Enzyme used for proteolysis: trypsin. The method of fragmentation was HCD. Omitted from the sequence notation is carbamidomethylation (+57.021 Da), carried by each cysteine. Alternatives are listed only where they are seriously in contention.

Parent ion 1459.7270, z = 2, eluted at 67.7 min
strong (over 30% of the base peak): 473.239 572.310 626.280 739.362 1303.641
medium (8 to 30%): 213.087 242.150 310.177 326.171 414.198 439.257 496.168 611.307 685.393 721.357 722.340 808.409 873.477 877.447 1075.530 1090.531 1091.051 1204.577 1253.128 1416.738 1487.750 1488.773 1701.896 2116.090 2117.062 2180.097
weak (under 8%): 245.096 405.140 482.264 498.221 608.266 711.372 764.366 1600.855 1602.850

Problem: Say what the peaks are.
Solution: 310.177 (y2), 473.239 (y3), 572.310 (y4), 685.393 (y5), 873.477 (y7), 1075.530 (y9), 1204.577 (y10), 1303.641 (y11), 1416.738 (y12), 1487.750 (y13), 1600.855 (y14), 1701.896 (y15), 2180.097 (y19), 1090.531 (y19++), 1253.128 (y22++), 242.150 (b2), 414.198 (b4), 626.280 (b6), 739.362 (b7), 2116.090 (y19-CH4SO), 608.266 (b6-H2O), 721.357 (b7-H2O), 722.340 (b7-NH3), 711.372 (a7), 213.087 (internal DP), 245.096 (internal PM(ox)), 326.171 (internal PDL)

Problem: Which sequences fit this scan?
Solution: {"LQGDPDLPM(ox)SFTLAIVESDSTIVYYK": "very high"}

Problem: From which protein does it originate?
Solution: tRNA-splicing endonuclease subunit Sen15 (TSEN15, Q8WW01), residues 129 to 154.